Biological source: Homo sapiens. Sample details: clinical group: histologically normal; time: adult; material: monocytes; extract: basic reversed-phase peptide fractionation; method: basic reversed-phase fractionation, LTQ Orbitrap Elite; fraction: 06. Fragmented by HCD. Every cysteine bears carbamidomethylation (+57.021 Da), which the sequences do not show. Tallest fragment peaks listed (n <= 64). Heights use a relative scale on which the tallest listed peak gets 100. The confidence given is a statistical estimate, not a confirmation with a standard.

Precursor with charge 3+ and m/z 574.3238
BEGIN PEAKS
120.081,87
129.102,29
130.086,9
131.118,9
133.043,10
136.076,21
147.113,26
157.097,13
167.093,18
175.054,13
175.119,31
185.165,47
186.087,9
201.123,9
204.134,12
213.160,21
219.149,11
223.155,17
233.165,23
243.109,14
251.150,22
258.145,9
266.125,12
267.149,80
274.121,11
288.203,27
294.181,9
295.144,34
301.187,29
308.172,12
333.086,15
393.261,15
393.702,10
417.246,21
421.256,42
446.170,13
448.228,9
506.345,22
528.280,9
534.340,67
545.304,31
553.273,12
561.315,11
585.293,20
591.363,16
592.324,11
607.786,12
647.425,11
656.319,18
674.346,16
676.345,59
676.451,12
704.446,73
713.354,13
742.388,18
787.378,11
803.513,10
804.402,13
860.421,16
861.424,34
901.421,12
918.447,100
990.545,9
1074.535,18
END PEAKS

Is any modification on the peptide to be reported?
None to report.

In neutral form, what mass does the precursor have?
Using (m/z − 1.00728) × 3, the mass is 1719.950 Da.

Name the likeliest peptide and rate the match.
HLGLLLGVGGQMQELR
Reliability: 0.99

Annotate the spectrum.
{"y1": 175.119, "y2": 288.203, "y3": 417.246, "y4": 545.304, "y5": 676.345, "y6": 804.402, "y7": 861.424, "y8": 918.447, "y10": 1074.535, "b2": 251.150, "b3": 308.172, "b4": 421.256, "b5": 534.340, "b6": 647.425, "b7": 704.446, "b8": 803.513, "y4-NH3": 528.280, "y6-NH3": 787.378, "y6-H2O^2": 393.702, "y8-NH3": 901.421, "a2": 223.155, "a4": 393.261, "a5": 506.345, "a7": 676.451, "int. GV-CO": 129.102, "int. GV": 157.097, "int. GQ": 186.087, "int. GGQ": 243.109}

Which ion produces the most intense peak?
That peak, m/z 918.447, is y8: the last 8 residues (GGQMQELR), charge 1+.